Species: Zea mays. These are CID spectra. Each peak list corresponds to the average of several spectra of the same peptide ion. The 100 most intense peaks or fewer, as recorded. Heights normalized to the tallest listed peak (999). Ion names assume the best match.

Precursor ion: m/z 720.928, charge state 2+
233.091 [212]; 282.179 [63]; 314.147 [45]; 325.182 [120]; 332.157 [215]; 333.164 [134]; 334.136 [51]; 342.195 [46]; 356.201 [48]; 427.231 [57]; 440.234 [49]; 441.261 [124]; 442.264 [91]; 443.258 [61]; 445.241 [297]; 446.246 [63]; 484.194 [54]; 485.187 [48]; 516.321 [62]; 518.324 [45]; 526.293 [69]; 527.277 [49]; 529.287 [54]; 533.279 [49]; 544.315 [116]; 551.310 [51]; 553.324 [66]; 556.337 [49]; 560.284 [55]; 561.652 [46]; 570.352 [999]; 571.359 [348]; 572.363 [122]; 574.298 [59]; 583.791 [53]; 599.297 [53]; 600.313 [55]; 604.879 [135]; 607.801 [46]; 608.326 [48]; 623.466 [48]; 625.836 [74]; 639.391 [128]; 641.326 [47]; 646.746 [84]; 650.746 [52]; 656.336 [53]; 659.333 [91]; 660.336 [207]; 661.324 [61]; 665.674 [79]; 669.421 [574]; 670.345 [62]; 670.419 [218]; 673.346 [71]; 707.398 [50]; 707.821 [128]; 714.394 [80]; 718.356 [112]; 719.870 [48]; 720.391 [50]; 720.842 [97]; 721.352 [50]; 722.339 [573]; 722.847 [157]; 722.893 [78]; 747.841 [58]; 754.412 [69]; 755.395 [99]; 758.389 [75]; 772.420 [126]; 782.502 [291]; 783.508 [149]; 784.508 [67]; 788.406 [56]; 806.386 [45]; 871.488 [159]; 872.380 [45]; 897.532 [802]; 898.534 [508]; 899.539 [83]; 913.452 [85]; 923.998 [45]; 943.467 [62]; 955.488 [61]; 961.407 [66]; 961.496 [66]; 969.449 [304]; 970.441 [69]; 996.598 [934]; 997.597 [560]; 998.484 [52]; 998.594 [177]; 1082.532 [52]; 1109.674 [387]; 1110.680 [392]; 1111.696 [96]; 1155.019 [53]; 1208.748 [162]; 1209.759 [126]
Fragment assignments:
mz,ion
233.09,b(2)
314.15,b(3)-H2O
325.18,internal PVQ
332.16,b(3)
427.23,b(4)-H2O
441.26,internal LVDL
443.26,internal MVLV
445.24,b(4)
446.25,b(4) iso1
516.32,a(5)
526.29,b(5)-H2O
544.32,b(5)
553.32,y(5)-NH3
570.35,y(5)
571.36,y(5) iso1
572.36,y(5) iso2
604.88,y(11)++
641.33,b(6)-H2O
659.33,b(6)
669.42,y(6)
670.42,y(6) iso1
754.41,b(7)-H2O
772.42,b(7)
782.50,y(7)
783.51,y(7) iso1
784.51,y(7) iso2
871.49,b(8)
897.53,y(8)
898.53,y(8) iso1
899.54,y(8) iso2
996.60,y(9)
997.60,y(9) iso1
998.59,y(9) iso2
1109.67,y(10)
1110.68,y(10) iso1
1111.70,y(10) iso2
1208.75,y(11)
1209.76,y(11) iso1
First choice: TMVLVDLVPVQVK - 0.99
Modifications: none
Order taken from the database: T1-M2, P9-K13